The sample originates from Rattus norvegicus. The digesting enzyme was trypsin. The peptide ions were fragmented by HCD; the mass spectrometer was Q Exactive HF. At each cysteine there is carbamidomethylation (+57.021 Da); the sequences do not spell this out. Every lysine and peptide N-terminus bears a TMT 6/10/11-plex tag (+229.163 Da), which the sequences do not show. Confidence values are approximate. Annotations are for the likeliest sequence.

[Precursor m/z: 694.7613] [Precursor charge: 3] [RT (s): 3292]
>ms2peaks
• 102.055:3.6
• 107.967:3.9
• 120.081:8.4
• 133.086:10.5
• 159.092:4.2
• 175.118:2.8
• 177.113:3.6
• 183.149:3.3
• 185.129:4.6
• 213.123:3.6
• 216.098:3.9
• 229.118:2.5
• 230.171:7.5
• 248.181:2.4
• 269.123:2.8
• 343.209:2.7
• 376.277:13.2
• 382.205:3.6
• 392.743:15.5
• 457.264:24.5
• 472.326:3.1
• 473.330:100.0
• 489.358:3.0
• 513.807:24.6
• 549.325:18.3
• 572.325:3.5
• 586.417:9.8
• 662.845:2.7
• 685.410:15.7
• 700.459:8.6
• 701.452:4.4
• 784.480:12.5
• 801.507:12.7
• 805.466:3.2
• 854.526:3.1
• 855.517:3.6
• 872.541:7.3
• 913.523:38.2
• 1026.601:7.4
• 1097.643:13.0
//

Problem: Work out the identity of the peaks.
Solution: {"376.277": "y1 +K", "473.330": "y2 +P", "586.417": "y3 +I", "700.459": "y4 +N", "801.507": "y5 +T", "872.541": "y6 +A", "572.325": "b3 +EVN", "685.410": "b4 +L", "784.480": "b5 +V", "913.523": "b6 +E", "1026.601": "b7 +L", "1097.643": "b8 +A", "392.743": "y5-17^2", "854.526": "y6-18", "855.517": "y6-17", "185.129": "int LA", "216.098": "int TN", "229.118": "int VE", "102.055": "imm E", "230.171": "intact tag"}

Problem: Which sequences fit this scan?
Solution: EVNLVELALATNIPK [0.99]

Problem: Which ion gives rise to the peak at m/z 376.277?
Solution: m/z 376.277: y1, the last residue (K), charge 1+.

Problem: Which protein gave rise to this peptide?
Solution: TAF6-like RNA polymerase II p300/CBP-associated factor-associated factor 65 kDa subunit 6L (Taf6l, A0A9K3Y8B8), residues 113 to 127.